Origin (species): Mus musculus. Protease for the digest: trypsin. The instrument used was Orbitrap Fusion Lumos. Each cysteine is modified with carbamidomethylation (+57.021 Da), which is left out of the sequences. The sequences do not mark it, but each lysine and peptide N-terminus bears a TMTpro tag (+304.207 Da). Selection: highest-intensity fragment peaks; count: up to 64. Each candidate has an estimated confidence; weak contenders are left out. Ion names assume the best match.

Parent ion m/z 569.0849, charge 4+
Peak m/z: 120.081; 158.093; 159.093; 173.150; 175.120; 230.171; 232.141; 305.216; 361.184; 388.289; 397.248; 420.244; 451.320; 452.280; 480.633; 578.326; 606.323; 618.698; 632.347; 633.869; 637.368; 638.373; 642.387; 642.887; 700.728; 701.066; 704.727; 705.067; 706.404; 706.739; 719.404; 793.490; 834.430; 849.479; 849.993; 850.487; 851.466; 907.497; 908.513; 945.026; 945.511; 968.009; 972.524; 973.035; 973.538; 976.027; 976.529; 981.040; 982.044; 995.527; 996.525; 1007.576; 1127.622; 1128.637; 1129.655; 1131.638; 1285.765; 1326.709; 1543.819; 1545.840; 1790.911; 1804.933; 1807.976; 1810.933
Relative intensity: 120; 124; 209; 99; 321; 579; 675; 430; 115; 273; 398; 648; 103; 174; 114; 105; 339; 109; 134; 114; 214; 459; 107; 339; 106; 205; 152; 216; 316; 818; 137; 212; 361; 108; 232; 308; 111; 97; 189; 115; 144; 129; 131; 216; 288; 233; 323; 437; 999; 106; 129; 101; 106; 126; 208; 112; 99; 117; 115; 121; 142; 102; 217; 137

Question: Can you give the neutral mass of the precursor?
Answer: 2272.310 Da, where the mass equals 4 times (m/z − 1.00728).

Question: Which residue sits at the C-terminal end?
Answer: Arginine (R)

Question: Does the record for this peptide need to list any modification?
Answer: The answer is no.

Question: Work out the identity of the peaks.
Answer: 232.141 -> y2 | 420.244 -> b1 | 305.216 -> whole tag | 397.248 -> y4++ | 834.430 -> b4 | 606.323 -> b2 | 175.120 -> y1 | 793.490 -> y4 | 159.093 -> immonium W | 908.513 -> y5 | 719.404 -> b3 | 158.093 -> y1-NH3 | 361.184 -> y3 | 480.633 -> y7+++ | 633.869 -> b5++ | 618.698 -> y10+++ | 578.326 -> a2 | 1007.576 -> y6

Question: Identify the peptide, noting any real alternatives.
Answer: DWLDKVDKEGR (0.99)

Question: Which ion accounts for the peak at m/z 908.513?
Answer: Ion: y5. m/z: 908.513. Corresponds to the last 5 residues (DKEGR), charge 1+.